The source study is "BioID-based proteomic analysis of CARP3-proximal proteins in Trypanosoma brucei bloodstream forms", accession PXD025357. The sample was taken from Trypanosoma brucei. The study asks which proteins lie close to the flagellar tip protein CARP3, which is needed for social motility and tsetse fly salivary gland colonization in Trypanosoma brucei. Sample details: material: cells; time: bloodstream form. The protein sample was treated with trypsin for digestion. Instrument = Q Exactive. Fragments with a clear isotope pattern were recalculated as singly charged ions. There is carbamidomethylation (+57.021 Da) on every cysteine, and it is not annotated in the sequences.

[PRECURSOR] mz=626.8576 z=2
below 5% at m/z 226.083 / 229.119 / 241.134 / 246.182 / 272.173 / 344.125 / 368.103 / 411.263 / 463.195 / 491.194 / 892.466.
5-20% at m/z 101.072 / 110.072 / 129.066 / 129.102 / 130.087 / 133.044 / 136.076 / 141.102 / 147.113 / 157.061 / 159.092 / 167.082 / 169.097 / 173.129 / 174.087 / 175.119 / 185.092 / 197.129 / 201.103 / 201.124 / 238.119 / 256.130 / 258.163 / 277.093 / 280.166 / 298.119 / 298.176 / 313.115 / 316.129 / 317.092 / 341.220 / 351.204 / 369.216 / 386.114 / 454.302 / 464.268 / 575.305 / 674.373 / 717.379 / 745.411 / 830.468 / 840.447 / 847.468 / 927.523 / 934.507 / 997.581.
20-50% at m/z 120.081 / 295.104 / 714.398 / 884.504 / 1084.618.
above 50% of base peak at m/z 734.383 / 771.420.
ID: APSLLGPTMLPR
Conf.: near certain
Chemical formula: C56H97N15O15S
Calculated mass: 1251.7009 Da
Precursor error: -0.2 ppm
Explained intensity: 38%
Protein match: ATP-dependent DEAD/H RNA helicase, putative (Tb03.48O8.220, Q582X2)
Position in protein: 978-989
Species: Trypanosoma brucei
Measured neutral mass: 1251.701 Da
Order not shown by the fragments: A1-P2, P7-L10
Annotation: 175.12 y1 | 272.17 y2 | 714.40 y6 | 771.42 y7 | 884.50 y8 | 997.58 y9 | 1084.62 y10 | 169.10 b2 | 256.13 b3 | 369.22 b4 | 238.12 b3-H2O | 351.20 b4-H2O | 141.10 a2 | 341.22 a4 | 280.17 internal PSL-H2O | 298.18 internal PSL | 411.26 internal PSLL